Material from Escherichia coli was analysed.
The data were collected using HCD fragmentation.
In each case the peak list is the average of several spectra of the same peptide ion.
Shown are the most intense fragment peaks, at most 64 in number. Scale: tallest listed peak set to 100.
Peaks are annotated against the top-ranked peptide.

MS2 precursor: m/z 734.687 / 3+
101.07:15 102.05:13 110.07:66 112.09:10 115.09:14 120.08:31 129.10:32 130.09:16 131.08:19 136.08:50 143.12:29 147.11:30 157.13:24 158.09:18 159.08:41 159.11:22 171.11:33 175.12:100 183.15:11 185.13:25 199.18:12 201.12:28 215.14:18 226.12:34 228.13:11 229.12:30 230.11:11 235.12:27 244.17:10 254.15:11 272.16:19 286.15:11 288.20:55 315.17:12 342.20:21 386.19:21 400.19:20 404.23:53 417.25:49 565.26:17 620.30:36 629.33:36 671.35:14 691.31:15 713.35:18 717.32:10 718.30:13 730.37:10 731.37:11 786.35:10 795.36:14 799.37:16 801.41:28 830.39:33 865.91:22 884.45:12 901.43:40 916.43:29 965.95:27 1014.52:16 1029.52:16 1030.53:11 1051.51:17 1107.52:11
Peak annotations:
175.12 → y1 +R
288.20 → y2 +L
417.25 → y3 +E
629.33 → y5 +PD
315.17 → y5^2+
730.37 → y6 +T
801.41 → y7 +A
1051.51 → y9 +ID[Cation:Na]
830.39 → y14^2+
865.91 → y15^2+ +A
901.43 → y16^2+ +A
965.95 → y17^2+ +E
159.08 → b2 +TG
272.16 → b3 +L
158.09 → y1-NH3
254.15 → b3-H2O
131.08 → a2
244.17 → a3
143.12 → internal GL-CO
171.11 → internal GL
215.14 → internal LT
235.12 → internal PH
102.05 → immonium E
110.07 → immonium H
112.09 → immonium R-NH3
Leading candidate: TGLEAAPHLTC[Carbamidomethyl]IDATPDELR, carrying a sodium ion in place of a proton (+21.982 Da) at an undetermined site
Conf.: firm, 99%
Taxon: Escherichia coli